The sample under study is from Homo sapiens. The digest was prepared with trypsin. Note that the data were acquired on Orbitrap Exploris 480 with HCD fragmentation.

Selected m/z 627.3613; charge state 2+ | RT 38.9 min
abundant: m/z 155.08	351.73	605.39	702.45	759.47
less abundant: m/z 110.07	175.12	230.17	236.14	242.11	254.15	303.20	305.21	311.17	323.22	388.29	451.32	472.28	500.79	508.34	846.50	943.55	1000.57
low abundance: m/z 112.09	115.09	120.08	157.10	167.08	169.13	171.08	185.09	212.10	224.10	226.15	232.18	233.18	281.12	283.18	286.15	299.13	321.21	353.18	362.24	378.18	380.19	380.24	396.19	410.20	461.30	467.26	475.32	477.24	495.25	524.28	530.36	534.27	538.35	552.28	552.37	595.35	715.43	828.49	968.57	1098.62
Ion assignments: {"451.32": "y1 +K[TMTpro]", "508.34": "y2 +G", "605.39": "y3 +P", "702.45": "y4 +P", "759.47": "y5 +G", "380.24": "y5++", "846.50": "y6 +S", "943.55": "y7 +P", "472.28": "y7++", "1000.57": "y8 +G", "500.79": "y8++", "155.08": "b2 +GP", "254.15": "b3 +V", "311.17": "b4 +G", "495.25": "b6 +PS", "552.28": "b7 +G", "828.49": "y6-H2O", "236.14": "b3-H2O", "477.24": "b6-H2O", "534.27": "b7-H2O", "226.15": "a3", "283.18": "a4", "467.26": "a6", "524.28": "a7", "157.10": "internal VG", "167.08": "internal PS-H2O", "185.09": "internal PS", "224.10": "internal GPS-H2O", "242.11": "internal GPS", "299.13": "internal GPSG", "305.21": "whole tag"}
Interpretation: GPVGPSGPPGK[TMTpro]
Certainty: very strong
Calculated monoisotopic mass: 1252.7100 Da; Error: -1.6 ppm; Observed mass: 1252.708 Da; Order not shown by the fragments: G1-P2